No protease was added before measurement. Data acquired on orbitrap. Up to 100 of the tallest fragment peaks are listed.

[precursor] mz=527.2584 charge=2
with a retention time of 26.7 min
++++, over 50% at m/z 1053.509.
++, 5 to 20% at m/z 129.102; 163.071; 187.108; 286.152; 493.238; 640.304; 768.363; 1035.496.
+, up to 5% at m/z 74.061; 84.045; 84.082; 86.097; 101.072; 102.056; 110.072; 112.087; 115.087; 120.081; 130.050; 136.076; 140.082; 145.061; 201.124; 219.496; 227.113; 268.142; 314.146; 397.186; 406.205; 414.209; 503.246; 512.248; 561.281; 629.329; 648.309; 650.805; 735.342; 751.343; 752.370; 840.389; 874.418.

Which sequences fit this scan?
[Acetyl]-SRQFSSRSG
ID confidence: confident, 99%

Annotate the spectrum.
163.071 -> y2+; 406.205 -> y4+; 493.238 -> y5+; 640.304 -> y6+; 768.363 -> y7+; 130.050 -> b1+; 286.152 -> b2+; 414.209 -> b3+; 561.281 -> b4+; 648.309 -> b5+; 735.342 -> b6+; 145.061 -> y2-H2O+; 751.343 -> y7-NH3+; 268.142 -> b2-H2O+; 397.186 -> b3-NH3+; 874.418 -> b7-NH3+; 102.056 -> a1+; 1053.509 -> p+; 84.045 -> Q-NH3 immonium; 101.072 -> Q immonium; 112.087 -> R-NH3 immonium; 120.081 -> F immonium

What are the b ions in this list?
b1, b2, b3, b4, b5 and b6.

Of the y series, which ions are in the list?
y2, y4, y5, y6 and y7.

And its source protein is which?
Keratin, type II cytoskeletal 1 (KRT1, P04264), residues 2 to 10.